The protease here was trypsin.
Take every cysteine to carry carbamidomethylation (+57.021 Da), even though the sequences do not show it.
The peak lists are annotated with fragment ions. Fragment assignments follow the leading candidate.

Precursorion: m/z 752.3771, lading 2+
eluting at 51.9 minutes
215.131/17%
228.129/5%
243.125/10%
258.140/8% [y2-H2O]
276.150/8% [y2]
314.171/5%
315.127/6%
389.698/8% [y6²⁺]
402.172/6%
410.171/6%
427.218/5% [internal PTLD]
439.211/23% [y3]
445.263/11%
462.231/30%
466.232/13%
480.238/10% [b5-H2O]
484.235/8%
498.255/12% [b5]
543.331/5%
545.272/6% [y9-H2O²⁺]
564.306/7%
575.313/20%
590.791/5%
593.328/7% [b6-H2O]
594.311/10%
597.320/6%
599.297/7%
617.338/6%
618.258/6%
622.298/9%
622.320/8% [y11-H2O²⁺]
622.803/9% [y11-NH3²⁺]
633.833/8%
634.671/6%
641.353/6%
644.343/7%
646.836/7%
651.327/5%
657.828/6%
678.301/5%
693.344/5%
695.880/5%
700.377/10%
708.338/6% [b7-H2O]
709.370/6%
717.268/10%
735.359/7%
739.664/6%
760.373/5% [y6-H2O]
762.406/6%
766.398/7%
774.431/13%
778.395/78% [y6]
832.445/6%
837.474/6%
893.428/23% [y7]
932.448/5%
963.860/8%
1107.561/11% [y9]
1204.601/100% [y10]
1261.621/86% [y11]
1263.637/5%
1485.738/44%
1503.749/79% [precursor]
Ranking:
#1 ELGPTLDPEIYEK (prob. 99%)
PTMs: none; Formula: C68H106N14O24; Mass error: -7.2 ppm; Matched intensity: 55%; Backbone bonds with an ion: 8 of 12; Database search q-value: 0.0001; Neutral mass: 1502.740 Da; Order taken from the database: E1-L2, P8-I10, E12-K13